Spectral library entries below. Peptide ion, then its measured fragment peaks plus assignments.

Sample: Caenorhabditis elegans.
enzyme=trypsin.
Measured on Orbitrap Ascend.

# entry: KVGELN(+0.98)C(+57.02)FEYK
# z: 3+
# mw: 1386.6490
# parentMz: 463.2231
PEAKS
> 101.07 8
> 116.02 12
> 120.08 72 immonium F
> 120.56 9
> 120.57 25
> 120.58 10
> 129.10 76 y1-H2O
> 130.09 25 y1-NH3
> 133.04 20 immonium C(cam)
> 136.08 22 immonium Y
> 143.48 10
> 147.11 40 y1
> 157.13 8
> 167.08 9
> 175.12 18
> 183.11 8
> 187.07 8 int. GE
> 187.11 28
> 199.18 12
> 201.12 100 int. LN(+0.98)-CO
> 214.15 12
> 215.10 14
> 216.12 14
> 228.17 8 b2
> 229.12 18 int. LN(+0.98)
> 277.12 11 int. FE
> 287.19 13
> 293.65 8 y4++
> 308.11 7 int. C(+57.02)F
> 310.18 55 y2
> 350.21 11
> 373.66 8 y5++
> 386.24 8 a4
> 396.22 8 b4-H2O
> 414.23 49 b4
> 421.21 38 y3-H2O
> 430.24 7
> 431.09 8
> 437.15 13 int. C(+57.02)FE
> 439.22 23 y3
> 479.23 10
> 497.24 47
> 499.32 10 a5
> 500.29 9
> 509.31 9 b5-H2O
> 514.28 7
> 521.77 19
> 527.32 30 b5
> 537.99 19
> 542.33 8
> 543.30 10
> 585.26 8
> 586.29 62 y4
> 591.27 20
> 634.25 13
> 642.34 36 b6
> 659.37 13
> 662.31 18
> 699.41 20
> 711.37 9
> 746.32 55 y5
> 781.31 10
> 802.38 11 b7
> 861.35 25 y6
P(correct): 0.99